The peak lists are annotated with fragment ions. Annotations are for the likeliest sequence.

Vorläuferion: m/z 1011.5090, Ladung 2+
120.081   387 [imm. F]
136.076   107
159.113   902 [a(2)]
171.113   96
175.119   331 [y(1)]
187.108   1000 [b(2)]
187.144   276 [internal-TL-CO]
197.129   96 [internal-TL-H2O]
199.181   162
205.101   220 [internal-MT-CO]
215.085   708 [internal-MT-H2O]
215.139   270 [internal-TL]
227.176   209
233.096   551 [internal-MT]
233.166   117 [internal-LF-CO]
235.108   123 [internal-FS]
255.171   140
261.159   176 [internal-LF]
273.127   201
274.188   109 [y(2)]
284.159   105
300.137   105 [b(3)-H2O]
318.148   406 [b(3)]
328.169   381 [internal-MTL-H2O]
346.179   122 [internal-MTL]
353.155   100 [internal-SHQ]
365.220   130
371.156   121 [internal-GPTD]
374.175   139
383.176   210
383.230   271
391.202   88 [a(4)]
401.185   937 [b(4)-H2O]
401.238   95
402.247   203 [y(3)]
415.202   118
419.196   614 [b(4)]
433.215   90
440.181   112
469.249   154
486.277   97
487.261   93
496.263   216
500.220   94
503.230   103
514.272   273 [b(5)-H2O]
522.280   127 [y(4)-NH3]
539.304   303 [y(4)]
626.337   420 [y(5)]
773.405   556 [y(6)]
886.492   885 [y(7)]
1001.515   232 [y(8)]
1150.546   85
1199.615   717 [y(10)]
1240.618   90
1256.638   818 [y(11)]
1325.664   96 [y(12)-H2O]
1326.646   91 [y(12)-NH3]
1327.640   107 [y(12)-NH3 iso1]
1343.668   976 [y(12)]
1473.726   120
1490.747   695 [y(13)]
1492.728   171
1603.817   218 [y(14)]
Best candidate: SVMTLFSGPTDIFSHQVR
Match confidence: 0.99
Mods: none; Elemental formula: C90H140N24O27S; Explained intensity: 81%; Cleavages seen: 15 of 17; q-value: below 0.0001; Source protein: Stringent starvation protein A (sspA, B4EXM1); Protein positions: 9-26; Species: Proteus mirabilis; Precursor neutral mass: 2021.003 Da

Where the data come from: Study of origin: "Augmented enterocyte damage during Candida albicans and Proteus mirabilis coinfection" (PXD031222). Species in the dataset: Candida albicans and Proteus mirabilis HI4320. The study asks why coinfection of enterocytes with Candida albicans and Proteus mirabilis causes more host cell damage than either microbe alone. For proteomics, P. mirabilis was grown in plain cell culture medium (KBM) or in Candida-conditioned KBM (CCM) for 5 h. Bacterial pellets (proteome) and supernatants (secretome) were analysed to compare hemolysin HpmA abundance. Recorded for this sample: strain: HI4320; medium: KBM cell culture medium; treatment: none (unconditioned medium); time: 5 h. Digested with trypsin. Spectra were acquired on Q Exactive HF.